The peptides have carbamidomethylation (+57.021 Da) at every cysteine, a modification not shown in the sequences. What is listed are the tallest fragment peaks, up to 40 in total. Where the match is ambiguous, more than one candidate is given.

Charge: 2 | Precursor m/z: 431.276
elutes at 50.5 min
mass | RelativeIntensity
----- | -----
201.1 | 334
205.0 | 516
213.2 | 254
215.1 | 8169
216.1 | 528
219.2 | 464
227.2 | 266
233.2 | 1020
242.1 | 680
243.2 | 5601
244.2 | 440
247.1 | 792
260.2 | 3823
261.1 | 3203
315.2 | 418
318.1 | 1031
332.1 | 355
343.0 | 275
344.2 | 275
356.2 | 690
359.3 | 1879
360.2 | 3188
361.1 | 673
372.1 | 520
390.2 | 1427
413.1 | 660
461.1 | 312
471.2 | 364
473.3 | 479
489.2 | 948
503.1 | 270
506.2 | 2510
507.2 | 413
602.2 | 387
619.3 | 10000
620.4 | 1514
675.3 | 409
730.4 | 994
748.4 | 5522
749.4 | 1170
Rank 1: LELFVLK - 95%
Molecular formula: C43H72N8O10
Intensity explained: 69%
Measured neutral mass: 860.537 Da
Ions assigned: y2 260.2; y3 359.3; y4 506.2; y5 619.3; y6 748.4; b2 243.2; b3 356.2; b4 503.1; b5 602.2; y2-H2O 242.1; y6-H2O 730.4; a2 215.1; y4 13C 507.2; y5 13C 620.4; y6 13C 749.4

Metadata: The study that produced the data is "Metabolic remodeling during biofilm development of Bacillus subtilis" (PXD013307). Species: Bacillus subtilis subsp. subtilis NCIB 3610 = ATCC 6051 = DSM 10. Experimental condition: strain: NCIB 3610; material: pellicle biofilm cells; time: 28 h. The digestion used trypsin. Fragmentation was carried out by HCD. Fragment tolerance: 0.5 m/z.